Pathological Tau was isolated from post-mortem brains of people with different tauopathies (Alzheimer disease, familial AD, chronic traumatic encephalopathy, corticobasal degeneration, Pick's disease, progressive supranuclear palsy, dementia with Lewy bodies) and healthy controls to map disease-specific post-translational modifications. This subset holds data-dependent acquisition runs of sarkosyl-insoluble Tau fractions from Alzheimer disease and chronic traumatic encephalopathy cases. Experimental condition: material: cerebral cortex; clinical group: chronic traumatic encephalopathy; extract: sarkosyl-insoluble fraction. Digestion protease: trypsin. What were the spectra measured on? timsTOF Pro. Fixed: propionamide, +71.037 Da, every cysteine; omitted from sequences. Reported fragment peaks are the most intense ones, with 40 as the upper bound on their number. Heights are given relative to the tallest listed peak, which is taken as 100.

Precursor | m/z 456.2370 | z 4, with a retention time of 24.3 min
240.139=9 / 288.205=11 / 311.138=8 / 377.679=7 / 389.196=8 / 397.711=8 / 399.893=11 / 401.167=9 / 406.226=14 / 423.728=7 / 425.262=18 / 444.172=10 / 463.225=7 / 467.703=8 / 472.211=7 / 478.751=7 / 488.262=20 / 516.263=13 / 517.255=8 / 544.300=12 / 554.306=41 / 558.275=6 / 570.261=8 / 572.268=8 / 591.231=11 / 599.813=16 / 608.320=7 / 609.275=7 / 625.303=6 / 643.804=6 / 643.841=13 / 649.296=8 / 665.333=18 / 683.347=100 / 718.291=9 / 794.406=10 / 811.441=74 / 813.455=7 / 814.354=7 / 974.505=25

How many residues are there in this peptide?
Its length is 14 residues.

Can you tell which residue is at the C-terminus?
Arginine [R].

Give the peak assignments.
288.205 [y2+ +LR], 425.262 [y3+ +H], 554.306 [y4+ +E], 683.347 [y5+ +E], 811.441 [y6+ +K], 406.226 [y6++], 974.505 [y7+ +Y], 544.300 [y8++ +L], 608.320 [y9++ +Q], 643.841 [y10++ +A], 665.333 [y5-H2O+], 794.406 [y6-NH3+], 397.711 [y6-NH3++], 478.751 [y7-H2O++], 599.813 [y9-NH3++], 444.172 [internal DEAQ]

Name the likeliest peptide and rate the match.
- YKDEAQLYKEEHLR | 99%

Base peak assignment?
The peak at m/z 683.347 is y5+: the last 5 residues (EEHLR), charge 1+.

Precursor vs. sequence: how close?
Error +7.2 ppm vs. calculated m/z 456.2337.

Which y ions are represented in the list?
y2, y3, y4, y5, y6, y7, y8, y9 and y10.